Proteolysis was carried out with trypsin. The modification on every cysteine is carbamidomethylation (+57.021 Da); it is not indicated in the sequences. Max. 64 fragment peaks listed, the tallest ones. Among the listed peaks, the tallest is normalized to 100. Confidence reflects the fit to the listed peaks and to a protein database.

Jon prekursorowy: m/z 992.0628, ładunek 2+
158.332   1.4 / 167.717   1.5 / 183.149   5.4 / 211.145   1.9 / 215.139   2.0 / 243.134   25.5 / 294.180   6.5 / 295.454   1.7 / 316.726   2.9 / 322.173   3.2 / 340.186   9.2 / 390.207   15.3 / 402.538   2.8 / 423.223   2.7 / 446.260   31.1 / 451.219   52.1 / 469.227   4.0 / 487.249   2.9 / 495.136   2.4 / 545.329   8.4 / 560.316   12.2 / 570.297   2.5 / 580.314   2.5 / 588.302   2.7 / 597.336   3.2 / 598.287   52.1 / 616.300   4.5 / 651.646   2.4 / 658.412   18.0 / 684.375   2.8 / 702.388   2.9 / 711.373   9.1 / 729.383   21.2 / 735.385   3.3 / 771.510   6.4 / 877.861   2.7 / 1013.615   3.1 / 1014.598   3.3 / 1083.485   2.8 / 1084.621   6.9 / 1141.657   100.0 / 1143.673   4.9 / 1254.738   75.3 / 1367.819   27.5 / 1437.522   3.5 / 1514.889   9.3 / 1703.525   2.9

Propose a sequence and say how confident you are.
EPLEFIIGANQIIVGLEK (prob. 99%)

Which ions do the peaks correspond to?
- 183.149: int PL-CO
- 211.145: int PL
- 215.139: int LE-CO
- 243.134: int LE
- 322.173: b_3-H2O
- 340.186: b_3
- 446.260: y_4
- 451.219: b_4-H2O
- 469.227: b_4
- 545.329: y_5
- 588.302: a_5
- 598.287: b_5-H2O
- 616.300: b_5
- 658.412: y_6
- 711.373: b_6-H2O
- 729.383: b_6
- 1084.621: y_10
- 1141.657: y_11
- 1254.738: y_12
- 1367.819: y_13
- 1514.889: y_14